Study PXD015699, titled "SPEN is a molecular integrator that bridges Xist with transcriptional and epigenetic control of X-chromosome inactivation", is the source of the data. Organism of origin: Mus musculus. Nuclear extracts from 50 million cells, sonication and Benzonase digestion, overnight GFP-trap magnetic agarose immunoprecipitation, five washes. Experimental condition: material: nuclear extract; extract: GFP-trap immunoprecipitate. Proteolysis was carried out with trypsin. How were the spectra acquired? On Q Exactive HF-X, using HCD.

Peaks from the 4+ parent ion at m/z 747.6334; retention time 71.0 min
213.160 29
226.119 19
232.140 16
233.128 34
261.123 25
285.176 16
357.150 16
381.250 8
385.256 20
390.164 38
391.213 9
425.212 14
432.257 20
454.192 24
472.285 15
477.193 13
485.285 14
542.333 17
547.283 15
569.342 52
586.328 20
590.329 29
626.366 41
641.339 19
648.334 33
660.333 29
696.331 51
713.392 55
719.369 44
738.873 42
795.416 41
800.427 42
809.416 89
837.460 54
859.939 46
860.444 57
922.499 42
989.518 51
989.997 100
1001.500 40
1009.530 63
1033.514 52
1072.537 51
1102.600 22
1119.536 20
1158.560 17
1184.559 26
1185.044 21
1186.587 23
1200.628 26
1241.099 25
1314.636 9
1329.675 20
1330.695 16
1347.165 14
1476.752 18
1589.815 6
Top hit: KNPPSGDLLSPYELFEKANSSSGPSPLR, probability 99%
Theoretical neutral mass: 2986.5036 Da
Matched intensity: 65%
Backbone bonds with an ion: 17 of 27
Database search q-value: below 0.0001
Measured neutral mass: 2986.504 Da
Stretches of unproven order: K1-D7, P11-Y12, N19-S20, P26-R28
Ions assigned:
| m/z | ion |
|---|---|
| 385.26 | y3 +PLR |
| 472.29 | y4 +S |
| 569.34 | y5 +P |
| 285.18 | y5^2 |
| 626.37 | y6 +G |
| 713.39 | y7 +S |
| 800.43 | y8 +S |
| 1001.50 | y10 +NS |
| 1072.54 | y11 +A |
| 1200.63 | y12 +K |
| 1329.68 | y13 +E |
| 1476.75 | y14 +F |
| 738.87 | y14^2 |
| 1589.82 | y15 +L |
| 795.42 | y15^2 |
| 859.94 | y16^2 +E |
| 990.00 | y18^2 +PY |
| 660.33 | y18^3 |
| 1033.51 | y19^2 +S |
| 696.33 | b7 |
| 809.42 | b8 +L |
| 922.50 | b9 +L |
| 1009.53 | b10 +S |
| 226.12 | b2-17 |
| 233.13 | int PY-28 |
| 261.12 | int PY |
| 390.16 | int PYE |
| 454.19 | int PPSGD |
| 860.44 | y16^2 isotope |
Apparently also in the isolation window: VLLMELEEARGNHVIRDEEVSSADISSSSEVISQHLVSYR (6+), giving b2 213.16, y3 425.21, b5 586.33, y8 989.52, y9 1102.60